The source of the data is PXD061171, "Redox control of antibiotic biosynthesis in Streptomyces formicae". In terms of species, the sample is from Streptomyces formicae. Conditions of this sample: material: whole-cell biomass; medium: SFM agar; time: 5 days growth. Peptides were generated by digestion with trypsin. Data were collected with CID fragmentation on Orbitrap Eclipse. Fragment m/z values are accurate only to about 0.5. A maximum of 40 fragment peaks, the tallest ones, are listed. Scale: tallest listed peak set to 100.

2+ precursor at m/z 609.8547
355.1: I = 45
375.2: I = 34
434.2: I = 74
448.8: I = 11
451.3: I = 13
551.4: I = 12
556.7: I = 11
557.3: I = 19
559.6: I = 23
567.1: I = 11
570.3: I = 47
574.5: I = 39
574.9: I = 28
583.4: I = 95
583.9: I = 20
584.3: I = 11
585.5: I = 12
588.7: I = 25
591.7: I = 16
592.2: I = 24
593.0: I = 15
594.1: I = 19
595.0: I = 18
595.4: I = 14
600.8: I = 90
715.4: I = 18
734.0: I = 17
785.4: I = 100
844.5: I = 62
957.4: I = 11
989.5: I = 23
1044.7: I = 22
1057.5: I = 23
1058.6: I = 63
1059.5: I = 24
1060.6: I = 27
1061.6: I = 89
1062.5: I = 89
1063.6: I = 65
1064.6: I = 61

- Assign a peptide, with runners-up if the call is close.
  [TMTpro]-EPLAELSR
Assignment confidence: 99%

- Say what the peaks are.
  y3 at 375.2, y7 at 785.4, b1 at 434.2, b4 at 715.4, b5 at 844.5, b6 at 957.4, b7 at 1044.7, y5-H2O at 557.3, parent-H2O++ at 600.8

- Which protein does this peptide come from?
  Transcriptional regulator, MarR family (KY5_2486, A0A291Q7V4), residues 130 to 137.

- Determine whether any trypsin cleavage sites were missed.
  No, none.

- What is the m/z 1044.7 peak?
  m/z 1044.7 is due to b7, that is, the first 7 residues (EPLAELS), charge 1+.